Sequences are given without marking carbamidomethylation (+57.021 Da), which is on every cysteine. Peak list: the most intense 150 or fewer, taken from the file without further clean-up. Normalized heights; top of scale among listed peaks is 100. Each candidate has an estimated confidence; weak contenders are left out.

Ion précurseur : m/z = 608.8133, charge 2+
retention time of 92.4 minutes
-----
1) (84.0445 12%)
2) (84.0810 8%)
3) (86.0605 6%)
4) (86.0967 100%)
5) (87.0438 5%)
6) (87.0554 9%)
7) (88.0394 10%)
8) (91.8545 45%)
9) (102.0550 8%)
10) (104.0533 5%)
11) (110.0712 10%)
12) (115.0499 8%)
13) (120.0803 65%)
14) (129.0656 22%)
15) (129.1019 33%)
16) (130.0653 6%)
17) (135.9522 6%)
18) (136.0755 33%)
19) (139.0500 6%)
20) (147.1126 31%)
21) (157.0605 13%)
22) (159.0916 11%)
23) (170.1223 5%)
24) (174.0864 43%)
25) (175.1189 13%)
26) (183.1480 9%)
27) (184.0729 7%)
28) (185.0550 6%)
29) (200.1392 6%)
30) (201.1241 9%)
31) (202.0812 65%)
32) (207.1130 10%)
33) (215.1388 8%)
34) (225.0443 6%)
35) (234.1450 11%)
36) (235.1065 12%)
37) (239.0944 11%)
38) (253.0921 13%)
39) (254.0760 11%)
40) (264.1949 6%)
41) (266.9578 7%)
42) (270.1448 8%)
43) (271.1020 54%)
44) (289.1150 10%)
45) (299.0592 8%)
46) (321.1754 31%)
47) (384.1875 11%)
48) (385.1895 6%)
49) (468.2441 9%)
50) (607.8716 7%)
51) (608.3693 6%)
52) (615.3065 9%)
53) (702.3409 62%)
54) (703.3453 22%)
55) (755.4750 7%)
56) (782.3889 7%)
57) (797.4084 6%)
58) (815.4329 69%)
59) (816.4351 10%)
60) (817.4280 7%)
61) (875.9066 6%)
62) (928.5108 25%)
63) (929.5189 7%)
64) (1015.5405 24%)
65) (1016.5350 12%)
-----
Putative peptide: NSSILSFFSSK
Confidence in the match: 99%
Mods: none
Error: -1.2 ppm
Species: Saccharomyces cerevisiae
Order not shown by the fragments: N1-S2
Annotated peaks:
84.0810: immonium K-NH3
86.0967: immonium L/I
87.0554: a1
120.0803: immonium F
129.1019: y1-H2O
147.1126: y1
174.0864: a2
184.0729: b2-H2O
185.0550: b2-NH3
201.1241: int. SI
202.0812: b2
207.1130: int. SF-CO
234.1450: y2
235.1065: int. SF
271.1020: b3-H2O
289.1150: b3
321.1754: y3
384.1875: b4-H2O
385.1895: b4-H2O isotope
468.2441: y4
615.3065: y5
702.3409: y6
703.3453: y6 isotope
797.4084: y7-H2O
815.4329: y7
816.4351: y7 isotope
928.5108: y8
929.5189: y8 isotope
1015.5405: y9
1016.5350: y9 isotope

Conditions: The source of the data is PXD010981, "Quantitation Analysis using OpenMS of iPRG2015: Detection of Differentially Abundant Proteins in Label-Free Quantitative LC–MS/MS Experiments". Species of origin: Saccharomyces cerevisiae. Digest: trypsin. Spectra were recorded on Q Exactive using HCD fragmentation.